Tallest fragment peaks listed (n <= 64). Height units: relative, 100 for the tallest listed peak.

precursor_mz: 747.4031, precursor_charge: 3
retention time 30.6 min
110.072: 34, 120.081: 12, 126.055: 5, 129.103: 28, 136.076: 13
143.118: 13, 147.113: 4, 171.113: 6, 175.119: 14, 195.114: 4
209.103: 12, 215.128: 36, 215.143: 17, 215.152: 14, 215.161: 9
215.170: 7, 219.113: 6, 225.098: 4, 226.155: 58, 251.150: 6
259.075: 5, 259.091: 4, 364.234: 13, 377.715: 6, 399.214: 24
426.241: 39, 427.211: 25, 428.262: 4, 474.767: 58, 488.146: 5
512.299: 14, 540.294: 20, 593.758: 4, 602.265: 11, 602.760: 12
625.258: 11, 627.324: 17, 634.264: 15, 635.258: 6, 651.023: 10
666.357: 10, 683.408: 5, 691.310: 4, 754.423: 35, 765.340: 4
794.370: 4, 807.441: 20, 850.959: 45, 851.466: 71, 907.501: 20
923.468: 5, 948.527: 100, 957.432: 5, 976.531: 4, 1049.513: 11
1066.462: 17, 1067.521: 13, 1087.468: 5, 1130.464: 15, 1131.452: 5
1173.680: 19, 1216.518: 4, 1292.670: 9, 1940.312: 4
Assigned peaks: 110.072 imm(H), 120.081 imm(F), 175.119 y1, 195.114 int(PP), 209.103 int(AH), 219.113 b2, 226.155 int(PK), 251.150 int(HI), 377.715 y8++, 399.214 a4, 426.241 y9++, 427.211 b4, 428.262 y4, 474.767 y10++, 512.299 a5, 540.294 b5, 627.324 b6, 651.023 y20+++, 754.423 y8, 807.441 y17++, 850.959 y18++, 851.466 y9, 907.501 y19++, 923.468 b9, 948.527 y10, 1049.513 b11-H2O, 1067.521 b11, 1173.680 y12, 1292.670 b13
Peptide candidates: {"FAAHISPAQGSPKPPPAASPGVR": "confident, 99%"}
Molecular formula: C101H158N30O28
Calculated monoisotopic mass: 2239.1862 Da
Error: +0.6 ppm
Intensity explained: 69%
Backbone bonds with an ion: 12 of 22
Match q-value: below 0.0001
Protein match: Transcription factor EB (TFEB, P19484)
Location: 104-126
Protein's organism: Homo sapiens
Observed mass: 2239.187 Da

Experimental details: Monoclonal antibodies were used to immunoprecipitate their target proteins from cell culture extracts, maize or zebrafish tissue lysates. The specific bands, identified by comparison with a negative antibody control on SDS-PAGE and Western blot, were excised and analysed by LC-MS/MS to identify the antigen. Conditions of this sample: material: SDS-PAGE gel band of immunoprecipitate; treatment: immunoprecipitation with monoclonal antibody; extract: antibody pull-down, in-gel digest. The digestion used trypsin. Precursors were fragmented using HCD.